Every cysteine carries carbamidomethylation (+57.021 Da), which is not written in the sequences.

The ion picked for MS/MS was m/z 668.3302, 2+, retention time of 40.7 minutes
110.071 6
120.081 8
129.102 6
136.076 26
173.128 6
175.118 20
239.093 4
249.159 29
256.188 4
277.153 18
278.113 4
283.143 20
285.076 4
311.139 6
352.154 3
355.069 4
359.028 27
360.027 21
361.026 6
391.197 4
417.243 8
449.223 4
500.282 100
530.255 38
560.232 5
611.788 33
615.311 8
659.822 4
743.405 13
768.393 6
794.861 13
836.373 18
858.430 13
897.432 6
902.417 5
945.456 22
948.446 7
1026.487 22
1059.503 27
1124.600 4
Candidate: IYNSDKDPVER (0.99)
Modifications: none
Molecular formula: C57H90N16O21
Cleavages seen: 8 of 10
Precursor neutral mass: 1334.646 Da
Residues whose order the peaks leave open: P8-E10
Explained peaks:
110.071 6 ?
120.081 8 ?
129.102 6 ?
136.076 26 immonium Y
173.128 6 ?
175.118 20 y1
239.093 4 ?
249.159 29 a2
256.188 4 ?
277.153 18 b2
278.113 4 internal YN
283.143 20 ?
285.076 4 ?
311.139 6 ?
352.154 3 ?
355.069 4 ?
359.028 27 ?
360.027 21 ?
361.026 6 ?
391.197 4 b3
417.243 8 ?
449.223 4 ?
500.282 100 y4
530.255 38 y9^2+
560.232 5 ?
611.788 33 y10^2+
615.311 8 y5
659.822 4 precursor-NH3^2+
743.405 13 y6
768.393 6 ?
794.861 13 ?
836.373 18 b7
858.430 13 y7
897.432 6 ?
902.417 5 ?
945.456 22 y8
948.446 7 ?
1026.487 22 ?
1059.503 27 y9
1124.600 4 ?

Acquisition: The sample analysed here came from Homo sapiens. MS2 fragmentation method: HCD.